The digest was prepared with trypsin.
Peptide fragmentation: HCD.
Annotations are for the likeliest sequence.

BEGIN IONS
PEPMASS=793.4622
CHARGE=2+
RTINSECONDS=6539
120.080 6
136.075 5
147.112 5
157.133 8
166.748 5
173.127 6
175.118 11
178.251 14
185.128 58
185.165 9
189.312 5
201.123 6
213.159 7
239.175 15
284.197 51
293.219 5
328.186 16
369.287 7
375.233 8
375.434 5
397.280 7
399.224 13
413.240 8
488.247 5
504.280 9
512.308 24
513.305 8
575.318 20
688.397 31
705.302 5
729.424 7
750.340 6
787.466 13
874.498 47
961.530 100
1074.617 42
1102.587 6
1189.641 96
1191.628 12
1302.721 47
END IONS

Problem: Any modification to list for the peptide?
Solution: No, none.

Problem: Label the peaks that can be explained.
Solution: [(175.118, "y1 +R"), (375.233, "y3 +SI"), (504.280, "y4 +E"), (575.318, "y5 +A"), (688.397, "y6 +L"), (787.466, "y7 +V"), (874.498, "y8 +S"), (961.530, "y9 +S"), (1074.617, "y10 +I"), (1189.641, "y11 +D"), (1302.721, "y12 +I"), (185.128, "b2 +LA"), (284.197, "b3 +V"), (397.280, "b4 +I"), (512.308, "b5 +D"), (157.133, "a2"), (369.287, "a4"), (173.127, "int(IS-CO)"), (185.165, "int(VI-CO)"), (201.123, "int(IS)"), (213.159, "int(VI)"), (328.186, "int(VID)"), (399.224, "int(AVID)"), (413.240, "int(VLAE)")]

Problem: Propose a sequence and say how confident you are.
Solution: LAVIDISSVLAESIR (confident, 99%)

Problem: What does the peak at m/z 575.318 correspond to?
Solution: The identity of the m/z 575.318 peak is y5: the last 5 residues (AESIR), charge 1+.